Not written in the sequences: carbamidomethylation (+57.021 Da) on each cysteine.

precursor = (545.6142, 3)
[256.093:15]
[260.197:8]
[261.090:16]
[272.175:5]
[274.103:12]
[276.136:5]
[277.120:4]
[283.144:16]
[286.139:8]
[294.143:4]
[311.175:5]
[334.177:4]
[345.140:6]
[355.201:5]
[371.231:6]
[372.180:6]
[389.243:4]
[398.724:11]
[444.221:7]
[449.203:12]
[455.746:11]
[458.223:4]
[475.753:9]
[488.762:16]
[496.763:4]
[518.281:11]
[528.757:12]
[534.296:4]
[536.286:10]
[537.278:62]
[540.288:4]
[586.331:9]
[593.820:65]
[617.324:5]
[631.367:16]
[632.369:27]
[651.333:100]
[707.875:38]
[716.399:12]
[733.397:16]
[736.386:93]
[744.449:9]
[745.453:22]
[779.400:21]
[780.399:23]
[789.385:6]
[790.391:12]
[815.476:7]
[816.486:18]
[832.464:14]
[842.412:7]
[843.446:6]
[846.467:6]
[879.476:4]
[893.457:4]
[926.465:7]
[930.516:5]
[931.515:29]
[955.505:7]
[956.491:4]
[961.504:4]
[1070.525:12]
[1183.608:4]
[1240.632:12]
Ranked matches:
1) YGLDIYNPVRPDGR - firm, 99%
Molecular formula: C73H111N21O22
Theoretical neutral mass: 1633.8213 Da
Precursor error: -0.3 ppm
Bond coverage: 8 of 13
Protein's organism: Myxococcus xanthus
Order taken from the database: P8-R10, P11-R14
Explained peaks: y4 444.221; y7^2 398.724; y8^2 455.746; y9^2 537.278; y10^2 593.820; y11^2 651.333; y12^2 707.875; y13^2 736.386; b3 334.177; b4 449.203; y8-NH3 893.457; int. GLD 286.139
Apparently also in the isolation window: GTDALLEEIK, 2+, precursor 544.80. Ions: y2 260.197; b3 274.103; b4 345.140; y3 389.243; b5 458.223; y4 518.281; y5 631.367; y6 744.449; y8 930.516

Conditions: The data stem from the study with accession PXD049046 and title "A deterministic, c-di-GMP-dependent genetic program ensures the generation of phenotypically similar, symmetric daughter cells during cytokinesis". Material from Myxococcus xanthus was analysed. Cells with biotin 100 µM and cephalexin 35 µg/ml for 4 h; RIPA lysis, streptavidin bead enrichment, on-bead trypsin digest, C18 desalting; nanoLC C18 40 min gradient, Orbitrap Exploris 480, data-dependent acquisition. Recorded for this sample: material: cells; treatment: biotin 100 µM and cephalexin 35 µg/ml; time: 4 h; medium: 1% CTT liquid medium; extract: streptavidin enrichment of biotinylated proteins, on-bead tryptic digest. The digesting enzyme was trypsin. Acquisition details: instrument Orbitrap Exploris 480, fragmentation HCD.